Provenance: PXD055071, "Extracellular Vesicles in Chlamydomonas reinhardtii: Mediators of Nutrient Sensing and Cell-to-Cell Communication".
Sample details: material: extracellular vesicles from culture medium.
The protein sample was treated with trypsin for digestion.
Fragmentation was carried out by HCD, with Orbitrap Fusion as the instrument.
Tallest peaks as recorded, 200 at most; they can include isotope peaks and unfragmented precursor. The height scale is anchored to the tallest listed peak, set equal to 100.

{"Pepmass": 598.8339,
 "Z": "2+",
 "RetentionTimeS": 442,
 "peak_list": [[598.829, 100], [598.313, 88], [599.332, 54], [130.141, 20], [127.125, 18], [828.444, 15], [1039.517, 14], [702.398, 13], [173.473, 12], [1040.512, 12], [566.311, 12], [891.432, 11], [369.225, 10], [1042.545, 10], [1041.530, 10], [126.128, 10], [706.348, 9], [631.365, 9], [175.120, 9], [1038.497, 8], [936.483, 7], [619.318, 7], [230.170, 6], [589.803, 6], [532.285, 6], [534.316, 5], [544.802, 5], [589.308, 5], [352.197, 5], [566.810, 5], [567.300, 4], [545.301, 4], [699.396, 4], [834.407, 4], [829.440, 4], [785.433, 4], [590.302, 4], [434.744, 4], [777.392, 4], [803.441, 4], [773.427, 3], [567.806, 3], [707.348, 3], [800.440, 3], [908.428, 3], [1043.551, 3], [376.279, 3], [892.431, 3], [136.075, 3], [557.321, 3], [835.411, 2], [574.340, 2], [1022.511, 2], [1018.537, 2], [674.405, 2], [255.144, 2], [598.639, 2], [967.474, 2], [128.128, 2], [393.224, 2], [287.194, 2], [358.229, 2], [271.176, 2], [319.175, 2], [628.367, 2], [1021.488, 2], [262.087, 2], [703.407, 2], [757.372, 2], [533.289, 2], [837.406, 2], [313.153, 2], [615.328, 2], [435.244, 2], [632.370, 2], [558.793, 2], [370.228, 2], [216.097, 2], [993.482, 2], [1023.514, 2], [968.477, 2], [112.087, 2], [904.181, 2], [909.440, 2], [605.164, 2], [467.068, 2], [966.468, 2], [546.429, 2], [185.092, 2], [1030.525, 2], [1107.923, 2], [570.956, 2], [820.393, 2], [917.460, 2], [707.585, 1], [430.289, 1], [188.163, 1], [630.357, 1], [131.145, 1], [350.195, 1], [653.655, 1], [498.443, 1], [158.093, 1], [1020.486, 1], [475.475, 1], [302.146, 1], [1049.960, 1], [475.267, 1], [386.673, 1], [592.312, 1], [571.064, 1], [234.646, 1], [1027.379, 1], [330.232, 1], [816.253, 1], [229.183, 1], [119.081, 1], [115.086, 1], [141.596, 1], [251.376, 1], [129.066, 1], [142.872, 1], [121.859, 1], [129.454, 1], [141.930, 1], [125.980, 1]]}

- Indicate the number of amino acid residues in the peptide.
  Peptide length = 11 residues.

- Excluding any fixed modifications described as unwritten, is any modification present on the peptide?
  Yes, the peptide bears a TMT 6/10/11-plex tag on the N-terminus.

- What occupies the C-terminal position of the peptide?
  Arginine [R].

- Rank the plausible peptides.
  (tmt)-GAGAAAAEPPR
Match confidence: 98%

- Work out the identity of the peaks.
  112.087 Imm-R-NH3
126.128 reporter
127.125 reporter
128.128 reporter
130.141 reporter
131.145 reporter
158.093 y1-NH3
175.120 y1
230.170 tag ion
255.144 y2-NH3
287.194 b1
330.232 a2
352.197 y3-NH3
358.229 b2
369.225 y3
370.228 y3 iso1
557.321 b5
628.367 b6
699.396 b7
828.444 b8
829.440 b8 iso1

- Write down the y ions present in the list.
  y1 and y3.

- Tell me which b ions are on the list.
  b1, b2, b5, b6, b7 and b8.

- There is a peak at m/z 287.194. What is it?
  m/z 287.194 represents b1, namely the first residue (G), charge 1+.

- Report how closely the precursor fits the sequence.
  The error is +1.7 ppm, given a calculated m/z of 598.8329.